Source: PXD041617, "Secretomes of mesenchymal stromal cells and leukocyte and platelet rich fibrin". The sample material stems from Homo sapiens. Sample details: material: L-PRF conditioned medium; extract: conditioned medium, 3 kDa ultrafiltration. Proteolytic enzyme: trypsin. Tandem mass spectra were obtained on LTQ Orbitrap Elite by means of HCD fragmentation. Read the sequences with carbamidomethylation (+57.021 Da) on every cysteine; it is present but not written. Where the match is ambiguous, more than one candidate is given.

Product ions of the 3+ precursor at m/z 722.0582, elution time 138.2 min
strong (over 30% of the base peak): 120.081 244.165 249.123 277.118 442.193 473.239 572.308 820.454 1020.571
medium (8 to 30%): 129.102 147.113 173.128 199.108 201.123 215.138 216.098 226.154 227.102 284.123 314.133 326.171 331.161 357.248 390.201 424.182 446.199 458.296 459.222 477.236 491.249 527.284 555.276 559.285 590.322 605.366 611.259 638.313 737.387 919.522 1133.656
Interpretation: FEITVPESQLTVSQFTLPK
Match probability: 99%
Also possible: n/a
Monoisotopic mass: 2163.1463 Da
Explained intensity: 85%
Bond coverage: 13 of 18
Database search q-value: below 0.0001
Source protein: Apolipoprotein B-100 (APOB, P04114)
Observed mass: 2163.153 Da
Specificity: one end was not made by the enzyme
Peaks accounted for:
ion	m/z
immonium F	120.081
y1-18	129.102
y1	147.113
int. TV-28	173.128
int. PE-28	199.108
int. TV	201.123
int. IT	215.138
int. SQ	216.098
y2-18	226.154
int. PE	227.102
y2	244.165
a2	249.123
b2	277.118
int. PES	314.133
int. VPE	326.171
y3	357.248
b3	390.201
int. PESQ	442.193
y4	458.296
b4-18	473.239
b4	491.249
int. PESQL	555.276
b5-18	572.308
b5	590.322
y5	605.366
y7	820.454
y8	919.522
y9	1020.571
y10	1133.656